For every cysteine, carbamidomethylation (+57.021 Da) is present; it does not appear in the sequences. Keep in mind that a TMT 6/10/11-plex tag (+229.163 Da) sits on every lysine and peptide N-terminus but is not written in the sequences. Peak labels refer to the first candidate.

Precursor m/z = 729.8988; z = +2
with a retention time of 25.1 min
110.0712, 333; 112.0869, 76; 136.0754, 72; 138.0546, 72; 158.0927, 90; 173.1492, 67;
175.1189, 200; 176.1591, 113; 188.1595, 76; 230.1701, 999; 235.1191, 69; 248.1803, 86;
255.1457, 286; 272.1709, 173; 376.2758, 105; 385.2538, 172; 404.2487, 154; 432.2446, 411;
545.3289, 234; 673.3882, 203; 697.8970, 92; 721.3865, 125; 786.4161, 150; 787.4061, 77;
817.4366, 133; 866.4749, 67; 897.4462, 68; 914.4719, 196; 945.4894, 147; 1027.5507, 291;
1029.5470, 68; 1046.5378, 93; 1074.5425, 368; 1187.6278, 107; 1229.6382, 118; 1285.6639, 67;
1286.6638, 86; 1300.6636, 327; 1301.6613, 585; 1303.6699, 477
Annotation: 175.1189 y1 +R, 272.1709 y2 +P, 385.2538 y3 +L, 786.4161 y7, 914.4719 y8 +Q, 1027.5507 y9 +L, 432.2446 b1 +W[+15.9949], 545.3289 b2 +L, 673.3882 b3 +Q, 817.4366 b5 +GS, 945.4894 b6 +Q, 1074.5425 b7 +E, 1187.6278 b8 +L, 158.0927 y1-NH3, 255.1457 y2-NH3, 897.4462 y8-NH3, 404.2487 a1, 721.3865 precursor-NH3 2+, 112.0869 Imm-R-NH3, 230.1701 tag ion
Interpretation: W[+15.9949]LQGSQELPR
Probability correct: 0.90
Competing matches: -
PTMs: oxidation on W1 | Precursor mass error: +0.1 ppm | Intensity explained: 60% | Measured neutral mass: 1457.783 Da | Residues whose order the peaks leave open: G4-S5

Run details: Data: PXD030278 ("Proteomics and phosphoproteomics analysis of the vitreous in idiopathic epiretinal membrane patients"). The sample under study is from Homo sapiens. Conditions of this sample: material: vitreous humor. The protein sample was treated with trypsin for digestion. Mass spectrometer Orbitrap Exploris 480, fragmentation HCD.